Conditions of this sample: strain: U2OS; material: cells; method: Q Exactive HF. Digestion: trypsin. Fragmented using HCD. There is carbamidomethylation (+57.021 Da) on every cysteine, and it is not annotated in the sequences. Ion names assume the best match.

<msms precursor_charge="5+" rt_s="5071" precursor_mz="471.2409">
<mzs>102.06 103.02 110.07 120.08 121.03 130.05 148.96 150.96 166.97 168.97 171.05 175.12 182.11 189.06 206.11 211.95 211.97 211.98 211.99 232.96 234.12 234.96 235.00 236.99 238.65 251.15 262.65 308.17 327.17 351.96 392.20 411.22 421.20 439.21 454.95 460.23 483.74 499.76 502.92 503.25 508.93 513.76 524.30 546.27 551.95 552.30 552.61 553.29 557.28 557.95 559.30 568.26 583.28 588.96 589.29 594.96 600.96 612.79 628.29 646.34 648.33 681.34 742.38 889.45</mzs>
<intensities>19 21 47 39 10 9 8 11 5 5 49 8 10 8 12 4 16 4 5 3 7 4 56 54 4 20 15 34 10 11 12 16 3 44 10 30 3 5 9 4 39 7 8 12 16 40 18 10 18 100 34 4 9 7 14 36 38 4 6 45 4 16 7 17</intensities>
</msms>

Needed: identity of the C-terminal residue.
The residue is arginine (R).

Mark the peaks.
175.12 (y1); 460.23 (y4); 559.30 (y5); 646.34 (y6); 392.20 (y7(2+)); 628.29 (y12(2+)); 508.93 (y14(3+)); 557.95 (y15(3+)); 600.96 (y16(3+)); 251.15 (b2); 308.17 (b3); 439.21 (b4); 552.30 (b5); 681.34 (b6); 421.20 (b4-18); 411.22 (a4); 524.30 (a5); 102.06 (E immonium); 110.07 (H immonium); 120.08 (F immonium)

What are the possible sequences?
1. LHGMLEFLRPSSSNHSVGPMR - 99%